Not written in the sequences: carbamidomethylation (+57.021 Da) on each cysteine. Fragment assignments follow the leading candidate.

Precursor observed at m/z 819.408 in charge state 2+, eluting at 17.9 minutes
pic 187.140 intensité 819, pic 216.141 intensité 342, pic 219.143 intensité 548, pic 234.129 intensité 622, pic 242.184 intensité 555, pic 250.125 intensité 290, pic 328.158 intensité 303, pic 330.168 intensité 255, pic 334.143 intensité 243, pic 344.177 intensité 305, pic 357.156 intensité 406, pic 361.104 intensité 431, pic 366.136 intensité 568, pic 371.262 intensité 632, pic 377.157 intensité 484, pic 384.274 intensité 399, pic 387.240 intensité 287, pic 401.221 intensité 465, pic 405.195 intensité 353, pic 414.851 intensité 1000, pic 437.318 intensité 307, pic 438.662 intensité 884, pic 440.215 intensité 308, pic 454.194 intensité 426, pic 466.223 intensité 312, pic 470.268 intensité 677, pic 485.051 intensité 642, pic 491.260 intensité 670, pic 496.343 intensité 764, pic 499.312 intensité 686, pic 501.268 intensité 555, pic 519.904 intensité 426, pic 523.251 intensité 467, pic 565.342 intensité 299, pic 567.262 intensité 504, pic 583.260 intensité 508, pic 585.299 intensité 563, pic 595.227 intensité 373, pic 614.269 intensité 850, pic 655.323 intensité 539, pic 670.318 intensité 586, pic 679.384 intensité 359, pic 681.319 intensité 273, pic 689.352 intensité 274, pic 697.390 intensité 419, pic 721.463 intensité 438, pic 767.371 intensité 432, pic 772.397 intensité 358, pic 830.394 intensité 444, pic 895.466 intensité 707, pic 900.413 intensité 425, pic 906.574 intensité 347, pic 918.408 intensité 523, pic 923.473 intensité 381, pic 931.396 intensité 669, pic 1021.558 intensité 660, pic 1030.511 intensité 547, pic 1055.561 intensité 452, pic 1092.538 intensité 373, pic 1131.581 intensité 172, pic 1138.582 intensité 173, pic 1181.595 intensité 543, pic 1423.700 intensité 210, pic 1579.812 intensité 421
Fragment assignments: 523.251 [y5], 670.318 [y6], 767.371 [y7], 895.466 [y8], 330.168 [b3], 440.215 [b5-H2O]
Leading candidate: TLDGALGDKPFFGGDK (prob. 90%)
Modifications: none
Chemical formula: C74H112N18O24
Bond coverage: 5 of 15
Neutral mass: 1636.801 Da
Residues the ladder does not order: T1-D3, G4-D8, F12-K16

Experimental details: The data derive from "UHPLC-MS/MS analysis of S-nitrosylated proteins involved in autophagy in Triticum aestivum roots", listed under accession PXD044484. The sample was obtained from Triticum aestivum. The study examines protein S-nitrosylation in wheat roots during induced autophagy. Roots were incubated in water (control), antimycin A, potassium nitrite or S-nitrosoglutathione, and gel bands reacting with anti-S-nitrosocysteine antibodies were cut and identified by bottom-up proteomics. Recorded for this sample: strain: Kazanskaya Yubileinaya; material: root tips; extract: water-soluble proteins, in-gel trypsin digest of excised gel band. Proteins were subjected to digestion with trypsin. Acquired on timsTOF Pro 2.